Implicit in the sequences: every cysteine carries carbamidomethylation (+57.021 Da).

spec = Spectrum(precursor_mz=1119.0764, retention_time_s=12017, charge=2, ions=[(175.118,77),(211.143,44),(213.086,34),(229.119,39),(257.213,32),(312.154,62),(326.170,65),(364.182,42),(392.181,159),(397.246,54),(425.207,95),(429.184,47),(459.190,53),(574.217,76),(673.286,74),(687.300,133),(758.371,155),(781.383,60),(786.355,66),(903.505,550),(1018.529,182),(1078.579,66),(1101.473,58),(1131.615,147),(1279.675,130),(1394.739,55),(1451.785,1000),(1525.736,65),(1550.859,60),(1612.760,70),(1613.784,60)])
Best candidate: LPDVM[Oxidation]DVPYLLAIQLDSYR - high, 90%
Modifications: oxidation on M5
Chemical formula: C102H161N23O31S
Calculated monoisotopic mass: 2236.1450 Da
Matched intensity: 57%
Backbone bonds with an ion: 8 of 18
Source protein: DNA-directed RNA polymerase subunit beta (rpoB, Q51561)
Location: 18-36
Taxon: Pseudomonas aeruginosa
Identified fragments:
1451.785  y12
758.371  a7
687.300  b6
425.207  y3
175.118  y1
574.217  internal PDVM[Oxidation]D
673.286  internal PDVM[Oxidation]DV
1078.579  y9
786.355  b7
326.170  b3
312.154  internal PDV
781.383  y6
1550.859  y13
459.190  internal PDVM[Oxidation]
211.143  b2
229.119  internal LD
213.086  internal PD

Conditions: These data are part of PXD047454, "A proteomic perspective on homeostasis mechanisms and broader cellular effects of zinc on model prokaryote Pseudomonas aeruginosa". The sample comes from Pseudomonas aeruginosa PAO1. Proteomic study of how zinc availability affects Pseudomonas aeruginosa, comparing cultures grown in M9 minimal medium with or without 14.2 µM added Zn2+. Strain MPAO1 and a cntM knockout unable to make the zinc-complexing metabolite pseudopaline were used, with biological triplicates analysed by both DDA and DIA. The sample was digested using trypsin. Source instrument: Q Exactive.